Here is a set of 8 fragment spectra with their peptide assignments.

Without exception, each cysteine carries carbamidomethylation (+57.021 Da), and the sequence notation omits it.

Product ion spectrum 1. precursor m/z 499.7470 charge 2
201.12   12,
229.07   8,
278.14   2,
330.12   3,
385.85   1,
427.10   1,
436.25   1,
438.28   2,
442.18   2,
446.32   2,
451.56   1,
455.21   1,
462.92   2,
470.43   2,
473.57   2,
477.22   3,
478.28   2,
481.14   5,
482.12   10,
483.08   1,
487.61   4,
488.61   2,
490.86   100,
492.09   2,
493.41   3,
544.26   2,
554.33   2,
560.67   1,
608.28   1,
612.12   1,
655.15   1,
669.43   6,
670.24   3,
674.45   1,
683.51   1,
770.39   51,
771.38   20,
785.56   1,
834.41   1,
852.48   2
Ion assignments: 770.39 y6 | 229.07 b2 | 852.48 b7 | 201.12 a2 | 490.86 precursor-H2O++ | 771.38 y6 isotope
Top candidate: LDYESLMK - 95%
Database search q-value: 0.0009
Protein's organism: Ceratopteris richardii
Observed mass: 997.479 Da
Stretches of unproven order: L1-D2, Y3-M7

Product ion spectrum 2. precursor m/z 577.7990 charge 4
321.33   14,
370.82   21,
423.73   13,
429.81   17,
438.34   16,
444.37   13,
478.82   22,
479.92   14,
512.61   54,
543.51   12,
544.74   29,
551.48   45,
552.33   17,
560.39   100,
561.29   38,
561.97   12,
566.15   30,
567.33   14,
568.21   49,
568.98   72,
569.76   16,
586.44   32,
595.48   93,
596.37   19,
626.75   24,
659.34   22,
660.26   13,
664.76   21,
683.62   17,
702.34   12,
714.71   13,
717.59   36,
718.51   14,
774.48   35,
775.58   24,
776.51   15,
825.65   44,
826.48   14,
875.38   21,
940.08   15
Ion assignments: 659.34 y7 | 774.48 y8 | 875.38 y9 | 438.34 y9++ | 321.33 b6++ | 370.82 b7++ | 444.37 b8++ | 595.48 b12++ | 717.59 b14++ | 478.82 b14+++ | 512.61 b15+++ | 825.65 b16++ | 683.62 b20+++ | 586.44 b12-H2O++ | 560.39 y6 or y11++
Top candidate: HVGPHIVFASGSPFTDVELGGGK - 99%
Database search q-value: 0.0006
Protein's organism: Ceratopteris richardii
Observed mass: 2307.167 Da
Stretches of unproven order: H1-I6, A9-S12, P13-F14, V17-G20, G21-K23

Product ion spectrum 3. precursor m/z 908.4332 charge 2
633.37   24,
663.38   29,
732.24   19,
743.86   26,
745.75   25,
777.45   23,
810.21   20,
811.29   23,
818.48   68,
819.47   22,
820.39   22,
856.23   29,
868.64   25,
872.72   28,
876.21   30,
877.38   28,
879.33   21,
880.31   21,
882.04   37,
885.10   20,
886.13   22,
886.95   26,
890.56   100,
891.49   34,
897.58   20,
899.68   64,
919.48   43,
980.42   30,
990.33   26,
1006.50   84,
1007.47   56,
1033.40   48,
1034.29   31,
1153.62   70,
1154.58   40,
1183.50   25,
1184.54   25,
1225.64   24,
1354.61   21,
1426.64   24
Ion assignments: 633.37 y5 | 818.48 y7 | 919.48 y8 | 1006.50 y9 | 1153.62 y10 | 777.45 y14++ | 663.38 b6 | 897.58 b8 | 1183.50 b11 | 980.42 b9-H2O | 899.68 precursor-H2O++ | 819.47 y7 isotope | 1007.47 y9 isotope | 1154.58 y10 isotope
Top candidate: VYVTEAFSTGQLEDEK - 90%
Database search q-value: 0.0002
Protein's organism: Ceratopteris richardii
Observed mass: 1814.852 Da
Stretches of unproven order: V1-Y2, V3-A6, G10-Q11, L12-K16

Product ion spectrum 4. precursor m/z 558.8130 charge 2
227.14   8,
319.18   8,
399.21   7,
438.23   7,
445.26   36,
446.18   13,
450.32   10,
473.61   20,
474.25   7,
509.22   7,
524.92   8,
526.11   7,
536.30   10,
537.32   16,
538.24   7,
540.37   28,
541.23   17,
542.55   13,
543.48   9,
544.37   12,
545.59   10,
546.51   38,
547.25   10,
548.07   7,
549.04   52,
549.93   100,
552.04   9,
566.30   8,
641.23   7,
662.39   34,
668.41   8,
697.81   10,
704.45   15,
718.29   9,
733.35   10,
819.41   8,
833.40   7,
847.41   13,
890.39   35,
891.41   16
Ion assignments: 319.18 y3 | 450.32 y4 | 662.39 y6 | 733.35 y7 | 847.41 y8 | 438.23 b5-NH3 | 536.30 b6-H2O | 537.32 b6-NH3 | 549.93 precursor-H2O++ | 538.24 b6-NH3 isotope
Top candidate: LGVNAVIMGSR - 99%
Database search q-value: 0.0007
Observed mass: 1115.611 Da
Stretches of unproven order: L1-V3, V6-I7, G9-R11

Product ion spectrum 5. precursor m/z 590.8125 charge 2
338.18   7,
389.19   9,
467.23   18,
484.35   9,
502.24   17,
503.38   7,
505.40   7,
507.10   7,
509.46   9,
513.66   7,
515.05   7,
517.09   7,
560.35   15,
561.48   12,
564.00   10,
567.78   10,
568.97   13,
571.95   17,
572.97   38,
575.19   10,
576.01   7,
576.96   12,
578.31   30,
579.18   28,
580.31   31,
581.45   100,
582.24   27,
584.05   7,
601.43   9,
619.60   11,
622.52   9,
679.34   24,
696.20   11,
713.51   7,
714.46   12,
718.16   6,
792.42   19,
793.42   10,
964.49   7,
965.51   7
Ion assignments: 338.18 y2 | 467.23 y3 | 580.31 y4 | 679.34 y5 | 792.42 y6 | 389.19 b4 | 502.24 b5 | 601.43 b6 | 714.46 b7 | 581.45 precursor-H2O++ | 503.38 b5 isotope | 793.42 y6 isotope
Top candidate: SSDVLVLEYR - 99%
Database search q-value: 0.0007
Observed mass: 1179.610 Da
Stretches of unproven order: S1-V4, Y9-R10

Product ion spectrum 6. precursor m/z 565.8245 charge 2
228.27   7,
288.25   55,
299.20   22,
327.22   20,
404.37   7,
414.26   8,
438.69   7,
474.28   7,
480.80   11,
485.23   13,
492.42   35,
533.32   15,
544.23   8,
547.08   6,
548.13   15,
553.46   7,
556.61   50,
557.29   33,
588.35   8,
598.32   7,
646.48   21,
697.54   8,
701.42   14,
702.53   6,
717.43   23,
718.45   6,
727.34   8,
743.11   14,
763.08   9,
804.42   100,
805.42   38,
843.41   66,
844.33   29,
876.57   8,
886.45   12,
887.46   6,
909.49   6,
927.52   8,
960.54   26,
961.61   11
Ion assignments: 404.37 y4 | 533.32 y5 | 646.48 y6 | 717.43 y7 | 804.42 y8 | 960.54 y10 | 480.80 y10++ | 228.27 b3 | 327.22 b4 | 414.26 b5 | 485.23 b6 | 598.32 b7 | 727.34 b8 | 927.52 b10 | 886.45 y9-NH3 | 909.49 b10-H2O | 299.20 a4 | 556.61 precursor-H2O++ | 718.45 y7 isotope | 805.42 y8 isotope | 887.46 y9-NH3 isotope | 961.61 y10 isotope
Top candidate: GLGVSAIETVGK - 99%
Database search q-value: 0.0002
Protein's organism: Ceratopteris richardii
Observed mass: 1129.634 Da
Stretches of unproven order: G1-L2, T9-V10, G11-K12

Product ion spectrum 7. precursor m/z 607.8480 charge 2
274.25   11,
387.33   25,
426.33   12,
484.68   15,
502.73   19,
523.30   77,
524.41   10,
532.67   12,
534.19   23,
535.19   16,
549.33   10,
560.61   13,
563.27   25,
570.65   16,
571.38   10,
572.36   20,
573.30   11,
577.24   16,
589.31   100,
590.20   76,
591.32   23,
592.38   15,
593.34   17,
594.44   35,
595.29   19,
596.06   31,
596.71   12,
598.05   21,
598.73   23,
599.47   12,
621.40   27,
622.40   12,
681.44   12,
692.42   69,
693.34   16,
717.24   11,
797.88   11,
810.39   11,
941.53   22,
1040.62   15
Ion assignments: 274.25 y2 | 387.33 y3 | 621.40 y5 | 692.42 y6 | 502.73 y9++ | 523.30 b5 | 594.44 b6 | 681.44 b7 | 941.53 b9 | 1040.62 b10 | 577.24 b6-NH3 | 810.39 b8-H2O | 598.73 precursor-H2O++ | 524.41 b5 isotope | 622.40 y5 isotope | 693.34 y6 isotope
Top candidate: (-17.03)-QVVNVASFLVR - 99%
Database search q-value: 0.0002
Observed mass: 1213.681 Da
Stretches of unproven order: Q1-V2, V3-V5

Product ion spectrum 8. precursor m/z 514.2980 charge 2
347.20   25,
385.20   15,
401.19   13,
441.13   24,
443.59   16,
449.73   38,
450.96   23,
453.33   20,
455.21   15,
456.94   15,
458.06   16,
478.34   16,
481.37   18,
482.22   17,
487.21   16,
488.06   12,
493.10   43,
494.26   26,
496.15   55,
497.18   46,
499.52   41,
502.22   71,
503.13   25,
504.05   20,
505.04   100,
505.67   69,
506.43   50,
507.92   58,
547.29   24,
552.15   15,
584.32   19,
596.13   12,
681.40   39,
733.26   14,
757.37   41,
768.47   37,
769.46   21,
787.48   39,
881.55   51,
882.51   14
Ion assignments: 347.20 y3 | 547.29 y5 | 757.37 y7 | 481.37 b4 | 681.40 b6 | 768.47 b7 | 881.55 b8 | 453.33 a4 | 505.04 precursor-H2O++ | 769.46 b7 isotope | 882.51 b8 isotope
Top candidate: NRPIAESLK - 99%
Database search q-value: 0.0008
Protein's organism: Ceratopteris richardii
Observed mass: 1026.581 Da
Stretches of unproven order: N1-R2, P3-I4, A5-E6

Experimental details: Source organism: Ceratopteris richardii. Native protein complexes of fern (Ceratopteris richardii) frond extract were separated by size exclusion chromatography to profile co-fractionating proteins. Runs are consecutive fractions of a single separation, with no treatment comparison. Cleaved with trypsin. The mass spectrometer was Orbitrap Fusion. MS2 resolution: low (0.5 m/z tolerance).